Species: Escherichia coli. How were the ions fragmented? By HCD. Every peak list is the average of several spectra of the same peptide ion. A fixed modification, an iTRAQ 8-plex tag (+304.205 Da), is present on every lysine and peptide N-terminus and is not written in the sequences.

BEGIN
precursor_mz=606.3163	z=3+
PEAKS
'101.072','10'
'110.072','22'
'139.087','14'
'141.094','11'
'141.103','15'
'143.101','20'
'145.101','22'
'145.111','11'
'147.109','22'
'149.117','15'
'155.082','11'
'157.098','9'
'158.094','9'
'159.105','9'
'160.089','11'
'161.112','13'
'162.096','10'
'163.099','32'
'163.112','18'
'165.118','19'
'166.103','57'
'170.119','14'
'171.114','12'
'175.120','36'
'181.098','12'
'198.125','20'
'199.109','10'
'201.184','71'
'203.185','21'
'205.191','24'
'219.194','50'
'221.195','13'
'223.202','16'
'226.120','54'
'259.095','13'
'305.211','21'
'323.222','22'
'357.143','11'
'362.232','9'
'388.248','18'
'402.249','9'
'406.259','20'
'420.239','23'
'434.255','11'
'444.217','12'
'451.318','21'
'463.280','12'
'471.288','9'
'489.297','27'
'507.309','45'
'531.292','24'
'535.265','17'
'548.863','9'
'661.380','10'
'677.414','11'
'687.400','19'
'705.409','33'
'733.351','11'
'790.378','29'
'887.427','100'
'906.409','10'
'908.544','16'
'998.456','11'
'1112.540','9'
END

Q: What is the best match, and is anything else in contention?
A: TTPTPQPGSDEINR
Match confidence: 99%

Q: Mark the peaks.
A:
* 175.120 = y1
* 402.249 = y3
* 531.292 = y4
* 733.351 = y6
* 790.378 = y7
* 887.427 = y8
* 444.217 = y8++
* 1112.540 = y10
* 406.259 = b1
* 507.309 = b2
* 705.409 = b4
* 158.094 = y1-NH3
* 998.456 = y9-NH3
* 489.297 = b2-H2O
* 687.400 = b4-H2O
* 677.414 = a4
* 357.143 = int(PGSD)
* 101.072 = imm Q
* 305.211 = whole tag

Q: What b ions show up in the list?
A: b1, b2 and b4.

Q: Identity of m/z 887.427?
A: m/z 887.427 is assigned as y8, that is, the last 8 residues (PGSDEINR), charge 1+.